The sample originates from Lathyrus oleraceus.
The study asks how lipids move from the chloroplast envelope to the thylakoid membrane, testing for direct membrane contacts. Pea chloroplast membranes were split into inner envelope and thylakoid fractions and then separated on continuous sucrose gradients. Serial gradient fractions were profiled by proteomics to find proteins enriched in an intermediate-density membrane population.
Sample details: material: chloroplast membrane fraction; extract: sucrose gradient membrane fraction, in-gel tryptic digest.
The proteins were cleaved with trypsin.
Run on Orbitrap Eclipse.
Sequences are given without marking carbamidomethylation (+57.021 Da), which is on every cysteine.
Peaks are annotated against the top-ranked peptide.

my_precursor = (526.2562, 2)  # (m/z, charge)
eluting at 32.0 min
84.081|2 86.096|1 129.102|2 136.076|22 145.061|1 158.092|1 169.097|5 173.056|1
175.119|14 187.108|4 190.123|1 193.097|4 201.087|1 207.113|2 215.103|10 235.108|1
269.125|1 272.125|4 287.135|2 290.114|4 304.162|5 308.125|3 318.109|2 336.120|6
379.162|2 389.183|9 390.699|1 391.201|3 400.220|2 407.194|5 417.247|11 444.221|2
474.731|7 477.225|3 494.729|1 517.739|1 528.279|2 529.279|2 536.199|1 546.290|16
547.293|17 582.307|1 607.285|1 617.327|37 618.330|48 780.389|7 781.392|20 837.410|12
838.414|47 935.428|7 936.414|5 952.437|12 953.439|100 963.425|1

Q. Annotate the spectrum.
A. L/I immonium at 86.096; Y immonium at 136.076; y1-17 at 158.092; y1 at 175.119; a2 at 187.108; b2 at 215.103; b3 at 272.125; y2-17 at 287.135; y2 at 304.162; internal N[+0.9840]GY at 336.120; y6^2+ at 390.699; y3-17 at 400.220; y3 at 417.247; parent-17^2+ at 517.739; y4-18 at 528.279; y4 at 546.290; y5 at 617.327; y6 at 780.389; y7 at 837.410; y8 at 952.437

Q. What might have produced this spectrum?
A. VN[+0.9840]GYAEIER
Confidence: 0.99

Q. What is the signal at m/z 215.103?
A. m/z 215.103 is due to b2, that is, the first 2 residues (VN), charge 1+.

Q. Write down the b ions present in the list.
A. b2 and b3.

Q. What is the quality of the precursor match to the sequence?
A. Against the calculated m/z of 526.2564, the error is -0.3 ppm.

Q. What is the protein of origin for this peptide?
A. ATP synthase subunit b, chloroplastic (atpF, P08214, Pisum sativum), residues 86 to 94.